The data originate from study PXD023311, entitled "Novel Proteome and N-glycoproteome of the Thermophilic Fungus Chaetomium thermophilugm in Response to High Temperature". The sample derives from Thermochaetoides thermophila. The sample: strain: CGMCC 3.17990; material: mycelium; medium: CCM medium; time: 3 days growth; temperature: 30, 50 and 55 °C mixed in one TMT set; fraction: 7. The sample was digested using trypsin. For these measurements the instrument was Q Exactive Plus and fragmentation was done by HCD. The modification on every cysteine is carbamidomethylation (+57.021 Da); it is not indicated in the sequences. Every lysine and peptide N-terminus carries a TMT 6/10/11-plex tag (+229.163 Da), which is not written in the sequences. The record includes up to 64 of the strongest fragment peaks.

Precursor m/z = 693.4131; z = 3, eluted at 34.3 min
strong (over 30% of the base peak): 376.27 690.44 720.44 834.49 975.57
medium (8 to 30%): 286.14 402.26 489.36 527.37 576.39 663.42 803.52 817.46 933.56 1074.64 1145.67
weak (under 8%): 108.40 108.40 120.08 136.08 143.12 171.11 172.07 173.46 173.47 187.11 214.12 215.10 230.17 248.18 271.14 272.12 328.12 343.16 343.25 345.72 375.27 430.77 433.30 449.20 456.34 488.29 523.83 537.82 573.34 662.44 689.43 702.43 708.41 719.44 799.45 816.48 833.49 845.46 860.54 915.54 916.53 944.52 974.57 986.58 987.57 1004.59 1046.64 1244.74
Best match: LLAYLGDVAVNGSSIK 0.99
Monoisotopic mass: 2077.2189 Da
Error: -0.7 ppm
Cleavages seen: 15 of 15
Protein's organism: Chaetomium thermophilum
Order taken from the database: none
Matched peaks: 136.08 immonium Y | 143.12 internal LG-28 | 171.11 internal LG | 172.07 internal NG | 187.11 internal DV-28 | 214.12 internal VN | 215.10 internal DV | 230.17 cleaved tag | 271.14 internal VNG | 272.12 internal GDV | 286.14 internal LGD | 343.16 internal GDVA | 343.25 b1 | 376.27 y1 | 449.20 internal YLGD | 456.34 b2 | 489.36 y2 | 527.37 b3 | 576.39 y3 | 662.44 a4 | 663.42 y4 | 690.44 b4 | 702.43 y5-18 | 720.44 y5 | 803.52 b5 | 816.48 y6-18 | 817.46 y6-17 | 834.49 y6 | 860.54 b6 | 915.54 y7-18 | 916.53 y7-17 | 933.56 y7 | 975.57 b7 | 986.58 y8-18 | 987.57 y8-17 | 1004.59 y8 | 1046.64 a8 | 1074.64 b8 | 1145.67 b9 | 1244.74 b10